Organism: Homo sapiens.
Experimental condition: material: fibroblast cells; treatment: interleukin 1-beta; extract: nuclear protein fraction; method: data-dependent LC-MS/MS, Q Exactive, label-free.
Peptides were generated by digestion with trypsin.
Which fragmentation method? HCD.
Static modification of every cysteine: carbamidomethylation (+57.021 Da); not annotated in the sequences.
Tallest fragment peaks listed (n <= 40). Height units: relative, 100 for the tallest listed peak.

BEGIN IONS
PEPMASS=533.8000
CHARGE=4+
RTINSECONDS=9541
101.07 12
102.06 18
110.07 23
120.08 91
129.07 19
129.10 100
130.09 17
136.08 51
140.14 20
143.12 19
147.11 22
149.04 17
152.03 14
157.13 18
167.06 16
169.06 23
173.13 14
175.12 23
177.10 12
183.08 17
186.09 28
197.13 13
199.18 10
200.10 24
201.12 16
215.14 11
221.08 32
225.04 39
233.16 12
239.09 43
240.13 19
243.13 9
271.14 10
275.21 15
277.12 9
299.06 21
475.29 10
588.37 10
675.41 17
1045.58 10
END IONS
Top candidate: GQAQAIEFLKEQISLAEKK selected as M+1, probability 90%
Mods: none | Cleavages seen: 7 of 18 | Source protein: CAP-Gly domain-containing linker protein 2 (CLIP2, Q9UDT6) | Protein positions: 744-762 | Taxon: Homo sapiens | Order not fixed by the main ion series: G1-Q2, A3-K10, E11-I13, A16-E17
Peak identities: 147.11 -> y1 | 275.21 -> y2 | 475.29 -> y4 | 588.37 -> y5 | 675.41 -> y6 | 1045.58 -> y9 | 186.09 -> b2 | 129.10 -> y1-H2O | 130.09 -> y1-NH3 | 169.06 -> b2-NH3 | 271.14 -> AQA internal | 101.07 -> immonium Q | 102.06 -> immonium E | 120.08 -> immonium F